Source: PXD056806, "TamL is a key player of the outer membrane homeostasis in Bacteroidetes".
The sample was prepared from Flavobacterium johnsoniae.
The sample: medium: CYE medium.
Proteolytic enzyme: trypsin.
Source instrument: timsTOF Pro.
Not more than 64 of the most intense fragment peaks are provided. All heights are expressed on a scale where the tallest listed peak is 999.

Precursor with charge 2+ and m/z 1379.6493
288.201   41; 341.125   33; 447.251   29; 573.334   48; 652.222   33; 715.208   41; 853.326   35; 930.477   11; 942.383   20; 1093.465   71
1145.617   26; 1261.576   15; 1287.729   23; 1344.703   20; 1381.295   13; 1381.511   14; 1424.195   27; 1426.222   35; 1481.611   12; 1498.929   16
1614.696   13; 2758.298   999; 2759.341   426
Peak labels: 288.201 y2 +IR | 573.334 y5 +VGE | 930.477 y8 +EEV | 1093.465 b11 | 1614.696 b16 | 2758.298 prec
Matches: {"TVGDMSC(+57.02)TAAVESYAATIEEVVGEIR": "60%"}
Precursor neutral mass: 2757.284 Da